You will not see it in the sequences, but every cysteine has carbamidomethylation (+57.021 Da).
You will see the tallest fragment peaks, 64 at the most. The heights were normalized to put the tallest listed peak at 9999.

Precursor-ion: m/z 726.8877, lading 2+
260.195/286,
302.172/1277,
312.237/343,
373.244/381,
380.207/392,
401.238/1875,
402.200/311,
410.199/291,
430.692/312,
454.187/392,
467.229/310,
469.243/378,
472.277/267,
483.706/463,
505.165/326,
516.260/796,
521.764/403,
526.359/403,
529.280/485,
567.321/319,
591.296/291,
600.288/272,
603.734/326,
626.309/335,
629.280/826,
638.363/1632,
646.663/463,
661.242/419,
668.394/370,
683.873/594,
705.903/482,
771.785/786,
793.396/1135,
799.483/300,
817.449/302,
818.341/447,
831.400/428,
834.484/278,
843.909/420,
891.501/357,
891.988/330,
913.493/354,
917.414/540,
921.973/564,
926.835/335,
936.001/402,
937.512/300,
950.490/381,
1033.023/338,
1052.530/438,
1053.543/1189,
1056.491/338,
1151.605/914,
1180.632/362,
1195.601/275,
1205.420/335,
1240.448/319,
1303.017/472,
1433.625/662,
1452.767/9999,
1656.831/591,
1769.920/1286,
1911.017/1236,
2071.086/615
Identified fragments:
1452.767	precursor
401.238	b3
638.363	y6
302.172	b2
1151.605	y11
516.260	b4
1052.530	y10
373.244	a3
567.321	y5
937.512	y9
Match: SK[hydroxyisobutyryl]VDEAVAVLQAH
Reliability: uncertain

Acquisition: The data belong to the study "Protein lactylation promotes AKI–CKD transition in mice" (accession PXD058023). Biological source: Mus musculus. Recorded for this sample: material: kidney. Proteolysis: trypsin. The mass spectrometer used for acquisition was timsTOF Pro. Fragment m/z values are singly charged equivalents where a charge could be assigned, and as recorded otherwise.